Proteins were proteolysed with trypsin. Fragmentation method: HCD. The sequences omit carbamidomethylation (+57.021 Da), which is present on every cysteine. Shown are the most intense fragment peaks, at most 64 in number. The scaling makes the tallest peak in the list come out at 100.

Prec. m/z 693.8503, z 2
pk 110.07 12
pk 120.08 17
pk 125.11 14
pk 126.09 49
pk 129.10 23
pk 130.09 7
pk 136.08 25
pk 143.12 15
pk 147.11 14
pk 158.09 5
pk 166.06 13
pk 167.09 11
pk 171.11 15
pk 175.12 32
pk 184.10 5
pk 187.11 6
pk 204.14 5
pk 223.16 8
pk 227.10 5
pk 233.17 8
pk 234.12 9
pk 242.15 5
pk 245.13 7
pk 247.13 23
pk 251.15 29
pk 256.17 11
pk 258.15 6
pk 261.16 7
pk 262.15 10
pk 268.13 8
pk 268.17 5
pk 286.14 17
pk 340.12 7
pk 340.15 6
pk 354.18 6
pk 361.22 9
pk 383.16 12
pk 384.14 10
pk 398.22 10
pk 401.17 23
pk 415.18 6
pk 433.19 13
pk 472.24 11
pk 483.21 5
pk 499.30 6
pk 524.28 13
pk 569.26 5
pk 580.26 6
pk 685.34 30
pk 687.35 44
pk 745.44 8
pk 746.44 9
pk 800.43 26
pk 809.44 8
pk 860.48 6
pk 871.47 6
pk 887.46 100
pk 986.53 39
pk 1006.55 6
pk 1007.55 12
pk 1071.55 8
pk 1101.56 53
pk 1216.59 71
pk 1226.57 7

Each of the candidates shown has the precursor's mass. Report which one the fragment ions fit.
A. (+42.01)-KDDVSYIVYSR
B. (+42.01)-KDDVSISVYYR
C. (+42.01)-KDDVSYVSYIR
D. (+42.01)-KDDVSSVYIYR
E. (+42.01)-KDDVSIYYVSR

E ((+42.01)-KDDVSIYYVSR). Count of matched b and y ions: 11 for A, 10 for B, 9 for C, 9 for D and 13 for E.

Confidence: very strong
Peak identities:
136.08 → imm. Y
143.12 → a1
158.09 → y1-17
171.11 → b1
175.12 → y1
187.11 → VS internal
245.13 → y2-17
258.15 → a2
262.15 → y2
268.13 → b2-18
286.14 → b2
361.22 → y3
383.16 → b3-18
384.14 → b3-17
401.17 → b3
483.21 → b4-17
524.28 → y4
569.26 → b5-18
685.34 → prec-17^2+
687.35 → y5
800.43 → y6
887.46 → y7
986.53 → y8
1101.56 → y9
1216.59 → y10